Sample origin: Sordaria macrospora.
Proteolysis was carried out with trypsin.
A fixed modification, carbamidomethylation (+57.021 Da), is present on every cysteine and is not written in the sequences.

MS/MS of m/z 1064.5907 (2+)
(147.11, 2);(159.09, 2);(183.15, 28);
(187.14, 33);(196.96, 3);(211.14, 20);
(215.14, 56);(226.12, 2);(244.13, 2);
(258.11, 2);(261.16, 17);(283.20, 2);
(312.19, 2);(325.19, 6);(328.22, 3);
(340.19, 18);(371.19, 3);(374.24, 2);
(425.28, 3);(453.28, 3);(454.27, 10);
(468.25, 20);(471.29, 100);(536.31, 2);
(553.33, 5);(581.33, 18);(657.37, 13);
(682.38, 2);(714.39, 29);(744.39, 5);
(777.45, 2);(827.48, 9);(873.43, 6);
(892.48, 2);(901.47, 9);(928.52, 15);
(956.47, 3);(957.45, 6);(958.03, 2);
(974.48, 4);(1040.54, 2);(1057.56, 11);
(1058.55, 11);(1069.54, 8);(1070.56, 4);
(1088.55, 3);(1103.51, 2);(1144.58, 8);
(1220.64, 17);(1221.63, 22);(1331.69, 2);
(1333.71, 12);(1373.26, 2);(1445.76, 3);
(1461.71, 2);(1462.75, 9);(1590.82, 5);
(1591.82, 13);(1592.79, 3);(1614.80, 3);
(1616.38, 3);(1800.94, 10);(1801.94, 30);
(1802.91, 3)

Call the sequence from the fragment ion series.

At charge 2+, a precursor m/z of 1064.5907 gives a neutral mass of 2127.167 Da.

From a start of water plus a proton (19.018), the y ions read from the C-terminal end:
y1 147.11: +128.09 = K
y2 261.16: +114.05 = N
y3 374.24: +113.08 = L/I
y4 471.29: +97.05 = P
y5 657.37: +186.08 = W
y6 714.39: +57.02 = G
y7 827.48: +113.09 = L/I
y8 928.52: +101.04 = T
y9 1057.56: +129.04 = E
y10 1220.64: +163.08 = Y
y11 1333.71: +113.07 = L/I
y13 1590.82: +257.11 = possibly A + W, or E + Q (order not shown)
y15 1800.94: +210.12 = possibly L/I + P (order not shown)
Step from the last y ion to MH+: 327.23 = an open gap

b series, N-terminal residue first, counted from a proton (1.007):
b2 215.14: +214.13 = possibly L/I + T (order not shown)
b3 328.22: +113.08 = L/I
b4 425.28: +97.06 = P

The complement of y 1590.82 lies 113.08 from b 425.28: L/I

Sequence with mass gaps: {214.13}LPL{257.11}LYETLGWPLNK. Read L as L or I.

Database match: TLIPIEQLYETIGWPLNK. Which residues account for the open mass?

214.13: TL, 214.132 by calculation
257.11: EQ, 257.101 by calculation
Its calculated mass is 2127.162 Da, and the precursor gives 2127.167.

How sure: 0.98
Interpreted peaks: y1 = 147.11; immonium W = 159.09; int. IP-CO = 183.15; a2 = 187.14; int. IP = 211.14; b2 = 215.14; y2-NH3 = 244.13; int. EQ = 258.11; y2 = 261.16; int. PLN = 325.19; b3 = 328.22; int. PIE = 340.19; int. IEQ = 371.19; y3 = 374.24; b4 = 425.28; y4-H2O = 453.28; y4-NH3 = 454.27; int. PIEQ = 468.25; y4 = 471.29; int. PIEQL = 581.33; y5 = 657.37; y6 = 714.39; int. PIEQLY = 744.39; b7-H2O = 777.45; y7 = 827.48; y8 = 928.52; y9-NH3 = 1040.54; y9 = 1057.56; y10 = 1220.64; y11 = 1333.71; y13 = 1590.82; y15 = 1800.94